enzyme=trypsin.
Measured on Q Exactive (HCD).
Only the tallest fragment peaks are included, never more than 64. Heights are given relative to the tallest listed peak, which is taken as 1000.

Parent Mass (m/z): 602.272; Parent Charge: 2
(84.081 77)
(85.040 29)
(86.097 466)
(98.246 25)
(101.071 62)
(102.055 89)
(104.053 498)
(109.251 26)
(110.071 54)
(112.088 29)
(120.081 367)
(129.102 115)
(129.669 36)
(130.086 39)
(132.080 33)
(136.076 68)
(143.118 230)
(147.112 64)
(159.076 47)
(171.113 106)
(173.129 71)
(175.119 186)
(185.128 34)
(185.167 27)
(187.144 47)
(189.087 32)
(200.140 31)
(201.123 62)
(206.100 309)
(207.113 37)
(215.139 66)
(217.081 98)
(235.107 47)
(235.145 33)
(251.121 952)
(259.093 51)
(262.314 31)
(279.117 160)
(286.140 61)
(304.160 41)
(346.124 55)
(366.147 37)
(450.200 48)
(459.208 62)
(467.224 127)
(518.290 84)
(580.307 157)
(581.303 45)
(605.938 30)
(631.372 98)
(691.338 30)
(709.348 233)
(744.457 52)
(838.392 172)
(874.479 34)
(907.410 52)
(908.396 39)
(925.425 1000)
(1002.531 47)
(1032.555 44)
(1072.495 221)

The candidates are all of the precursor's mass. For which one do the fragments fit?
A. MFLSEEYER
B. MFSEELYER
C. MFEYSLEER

Choose B, MFSEELYER.

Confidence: near certain
Peak annotations: 175.119 = y1, 304.160 = y2, 467.224 = y3, 580.307 = y4, 709.348 = y5, 838.392 = y6, 925.425 = y7, 1072.495 = y8, 279.117 = b2, 366.147 = b3, 450.200 = y3-NH3, 691.338 = y5-H2O, 907.410 = y7-H2O, 908.396 = y7-NH3, 251.121 = a2, 189.087 = internal SE-CO, 207.113 = internal FS-CO, 217.081 = internal SE, 235.107 = internal FS, 259.093 = internal EE, 346.124 = internal SEE, 459.208 = internal SEEL, 86.097 = Imm-L/I, 102.055 = Imm-E, 104.053 = Imm-M, 112.088 = Imm-R-NH3, 120.081 = Imm-F, 136.076 = Imm-Y